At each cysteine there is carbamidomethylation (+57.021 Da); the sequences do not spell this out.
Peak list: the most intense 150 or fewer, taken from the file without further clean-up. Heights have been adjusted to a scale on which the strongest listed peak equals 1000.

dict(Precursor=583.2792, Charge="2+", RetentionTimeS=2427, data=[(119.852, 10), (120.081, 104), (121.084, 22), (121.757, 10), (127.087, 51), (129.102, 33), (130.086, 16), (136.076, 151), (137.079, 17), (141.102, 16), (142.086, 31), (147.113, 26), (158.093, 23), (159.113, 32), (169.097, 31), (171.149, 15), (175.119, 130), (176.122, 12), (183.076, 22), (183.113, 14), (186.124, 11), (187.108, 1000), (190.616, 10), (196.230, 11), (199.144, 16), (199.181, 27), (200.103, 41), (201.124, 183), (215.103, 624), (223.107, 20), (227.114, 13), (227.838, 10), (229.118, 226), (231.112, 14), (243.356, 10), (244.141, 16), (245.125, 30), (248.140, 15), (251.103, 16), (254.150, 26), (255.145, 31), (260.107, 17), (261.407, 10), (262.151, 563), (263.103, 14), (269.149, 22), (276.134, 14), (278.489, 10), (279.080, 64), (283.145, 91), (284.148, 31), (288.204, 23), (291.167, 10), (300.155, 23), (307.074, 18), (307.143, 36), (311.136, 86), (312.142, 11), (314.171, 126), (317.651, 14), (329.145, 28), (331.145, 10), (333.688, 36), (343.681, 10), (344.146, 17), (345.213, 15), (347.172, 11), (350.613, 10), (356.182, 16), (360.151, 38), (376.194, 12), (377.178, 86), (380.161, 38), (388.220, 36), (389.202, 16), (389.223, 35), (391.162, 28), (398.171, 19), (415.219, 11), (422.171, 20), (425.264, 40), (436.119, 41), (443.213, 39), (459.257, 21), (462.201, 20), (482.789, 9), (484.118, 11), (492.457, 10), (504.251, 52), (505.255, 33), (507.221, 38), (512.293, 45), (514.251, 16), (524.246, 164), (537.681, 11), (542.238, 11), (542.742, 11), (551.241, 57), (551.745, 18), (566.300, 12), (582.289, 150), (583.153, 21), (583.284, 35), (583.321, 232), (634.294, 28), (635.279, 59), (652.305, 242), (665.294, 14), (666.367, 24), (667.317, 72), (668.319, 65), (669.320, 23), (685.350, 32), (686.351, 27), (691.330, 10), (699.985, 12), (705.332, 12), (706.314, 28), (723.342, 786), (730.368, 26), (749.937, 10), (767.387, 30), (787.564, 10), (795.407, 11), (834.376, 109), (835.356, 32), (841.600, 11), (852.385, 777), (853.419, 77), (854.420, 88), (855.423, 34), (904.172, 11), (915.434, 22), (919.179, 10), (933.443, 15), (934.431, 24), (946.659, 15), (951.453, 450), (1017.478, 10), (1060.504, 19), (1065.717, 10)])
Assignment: N(+0.98)VVEAQFDSR
Assignment confidence: firm, 99%
Formula: C49H76N14O19; Error: +2.3 ppm; Share of listed intensity explained: 70%; Cleavages seen: 8 of 9; Protein match: Carboxypeptidase B (CPB1, P15086); Organism: Homo sapiens
Annotation: 175.12: y1, 262.15: y2, 377.18: y3, 524.25: y4, 652.31: y5, 723.34: y6, 852.39: y7, 951.45: y8, 215.10: b2, 314.17: b3, 443.21: b4, 514.25: b5, 158.09: y1-NH3, 244.14: y2-H2O, 245.13: y2-NH3, 360.15: y3-NH3, 507.22: y4-NH3, 634.29: y5-H2O, 635.28: y5-NH3, 317.65: y5-H2O++, 705.33: y6-H2O, 706.31: y6-NH3, 834.38: y7-H2O, 835.36: y7-NH3, 933.44: y8-H2O, 934.43: y8-NH3, 187.11: a2, 415.22: a4, 171.15: VV-CO internal, 199.14: VV internal, 200.10: AQ internal, 201.12: VE-CO internal, 229.12: VE internal, 248.14: QF-CO internal, 263.10: FD internal, 276.13: QF internal, 300.16: VEA internal, 311.14: EAQ-H2O internal, 329.15: EAQ internal, 347.17: AQF internal, 391.16: QFD internal, 462.20: AQFD internal, 120.08: Imm-F, 121.08: Imm-F isotope, 176.12: y1 isotope, 312.14: EAQ-H2O internal isotope

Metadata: Source species: Homo sapiens. Experimental condition: clinical group: histologically normal; time: adult; material: pancreas; extract: basic reversed-phase peptide fractionation; method: basic reversed-phase fractionation, LTQ Orbitrap Elite; fraction: 16. Digest: trypsin. Spectra were acquired by HCD fragmentation.